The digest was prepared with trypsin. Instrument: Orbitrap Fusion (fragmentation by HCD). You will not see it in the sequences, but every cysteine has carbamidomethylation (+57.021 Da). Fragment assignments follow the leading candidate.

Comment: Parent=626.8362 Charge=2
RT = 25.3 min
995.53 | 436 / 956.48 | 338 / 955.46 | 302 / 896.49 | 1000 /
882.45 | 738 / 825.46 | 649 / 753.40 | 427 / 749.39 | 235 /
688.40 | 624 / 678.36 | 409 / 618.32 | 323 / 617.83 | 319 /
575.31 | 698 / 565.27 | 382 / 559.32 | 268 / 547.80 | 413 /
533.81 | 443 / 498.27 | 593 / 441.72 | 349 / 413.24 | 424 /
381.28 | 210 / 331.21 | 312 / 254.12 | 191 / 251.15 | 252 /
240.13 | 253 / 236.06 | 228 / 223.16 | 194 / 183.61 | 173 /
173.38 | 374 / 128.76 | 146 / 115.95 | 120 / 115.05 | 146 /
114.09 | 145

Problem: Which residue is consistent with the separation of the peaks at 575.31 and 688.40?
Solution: Gap: 113.09 | Match: leucine or isoleucine (L/I) | Residue mass: 113.08

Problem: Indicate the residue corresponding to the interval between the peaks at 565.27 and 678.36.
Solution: Gap 113.09: leucine or isoleucine (L/I), residue mass 113.08.

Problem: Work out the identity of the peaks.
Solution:
896.49 y8
575.31 y5
825.46 y7
688.40 y6
533.81 y10^2
413.24 y7^2
678.36 b7
565.27 b6
618.32 prec-NH3^2
617.83 prec-H2O^2
251.15 HI internal
749.39 b8
223.16 HI-CO internal

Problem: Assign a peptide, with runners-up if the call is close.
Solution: GEGIAHIALESR
Confidence: 0.99
Looks chimeric with: GTVLEGHLDVGR [z=2] - y3 331.21, y5 559.32, y7 753.40, y8 882.45